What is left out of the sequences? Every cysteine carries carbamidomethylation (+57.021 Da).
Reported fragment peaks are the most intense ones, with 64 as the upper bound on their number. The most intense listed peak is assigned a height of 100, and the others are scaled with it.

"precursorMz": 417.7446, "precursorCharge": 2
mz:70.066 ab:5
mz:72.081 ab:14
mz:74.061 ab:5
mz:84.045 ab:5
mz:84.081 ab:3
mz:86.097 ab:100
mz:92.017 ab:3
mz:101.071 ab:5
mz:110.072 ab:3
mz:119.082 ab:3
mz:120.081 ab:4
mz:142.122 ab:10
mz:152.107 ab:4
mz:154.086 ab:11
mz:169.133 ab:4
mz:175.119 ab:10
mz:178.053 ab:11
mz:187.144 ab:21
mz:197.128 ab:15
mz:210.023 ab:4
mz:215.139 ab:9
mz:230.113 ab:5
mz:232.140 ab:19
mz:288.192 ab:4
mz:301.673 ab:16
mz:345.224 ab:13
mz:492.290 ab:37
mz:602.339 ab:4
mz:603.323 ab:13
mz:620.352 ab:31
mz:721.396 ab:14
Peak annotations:
y1	175.119
y2	232.140
y3	345.224
y4	492.290
y5	620.352
y6	721.396
b2	215.139
y5-NH3	603.323
b2-H2O	197.128
a2	187.144
TQ internal	230.113
imm T	74.061
imm Q-NH3	84.045
imm L/I	86.097
imm Q	101.071
imm F	120.081
Peptide call: LTQFLGR
Confidence in the match: secure, 99%
Modified residues: none | Elemental formula: C38H63N11O10 | Bonds covered: 6 of 6 | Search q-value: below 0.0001 | Taxon: Amycolatopsis mediterranei | Precursor neutral mass: 833.475 Da | Order taken from the database: none

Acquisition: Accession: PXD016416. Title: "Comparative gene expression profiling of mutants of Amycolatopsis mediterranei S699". The sample was obtained from Amycolatopsis mediterranei S699. Conditions of this sample: material: cells. The digesting enzyme was trypsin. What were the spectra measured on? Q Exactive.